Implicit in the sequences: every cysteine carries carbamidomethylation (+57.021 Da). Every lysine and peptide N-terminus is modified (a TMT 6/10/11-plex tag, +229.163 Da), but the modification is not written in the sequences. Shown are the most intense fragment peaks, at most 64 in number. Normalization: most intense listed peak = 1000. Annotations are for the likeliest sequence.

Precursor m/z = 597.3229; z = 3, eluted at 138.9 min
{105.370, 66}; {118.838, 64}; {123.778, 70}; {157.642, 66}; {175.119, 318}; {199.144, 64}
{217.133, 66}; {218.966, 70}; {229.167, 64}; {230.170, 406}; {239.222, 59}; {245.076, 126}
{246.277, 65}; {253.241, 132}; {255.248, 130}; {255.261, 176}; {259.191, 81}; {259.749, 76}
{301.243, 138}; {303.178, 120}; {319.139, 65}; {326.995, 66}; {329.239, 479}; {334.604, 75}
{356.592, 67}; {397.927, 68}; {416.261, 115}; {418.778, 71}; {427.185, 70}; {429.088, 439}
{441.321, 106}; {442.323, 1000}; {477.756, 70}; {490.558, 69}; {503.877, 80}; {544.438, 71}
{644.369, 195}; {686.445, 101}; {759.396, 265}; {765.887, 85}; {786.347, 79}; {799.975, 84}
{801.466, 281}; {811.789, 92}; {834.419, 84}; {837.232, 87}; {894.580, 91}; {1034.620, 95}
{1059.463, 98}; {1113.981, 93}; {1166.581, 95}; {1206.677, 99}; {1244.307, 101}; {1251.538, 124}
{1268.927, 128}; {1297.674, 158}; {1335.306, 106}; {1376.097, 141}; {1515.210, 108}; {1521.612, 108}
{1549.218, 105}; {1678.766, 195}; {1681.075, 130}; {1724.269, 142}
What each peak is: 175.119 y1, 230.170 intact tag, 301.243 a1, 303.178 y2, 329.239 b1, 416.261 y3, 442.323 b2, 644.369 y5, 686.445 b4, 759.396 y6, 801.466 b5
Interpretation: VLPFDTEDEVIQR
Match probability: 99%
Calculated monoisotopic mass: 1788.9461 Da | Precursor error: +0.4 ppm | Matched intensity: 39% | Bonds covered: 9 of 12 | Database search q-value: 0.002 | Protein match: Aldehyde dehydrogenase 9 family, member A1a, tandem duplicate 2 (A0A3Q2CWT6) | Residues: 410-422 | Protein's organism: Cyprinodon variegatus | Observed mass: 1788.947 Da | Peptide ends: one end was not made by the enzyme | Residues the ladder does not order: P3-F4, T6-E7, E9-V10

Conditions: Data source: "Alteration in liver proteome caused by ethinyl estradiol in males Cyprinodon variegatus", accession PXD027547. Source organism: Cyprinodon variegatus. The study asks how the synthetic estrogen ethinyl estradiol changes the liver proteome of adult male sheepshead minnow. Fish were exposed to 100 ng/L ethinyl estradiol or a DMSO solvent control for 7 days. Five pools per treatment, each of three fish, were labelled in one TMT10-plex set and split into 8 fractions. The sample: run type: fraction series; material: liver; sex: male; TMT mix: 5 ethinyl estradiol 100 ng/L pools and 5 solvent control (DMSO) pools; time: 7 days exposure. Cleaved with trypsin. Note that the instrument was LTQ Orbitrap Elite.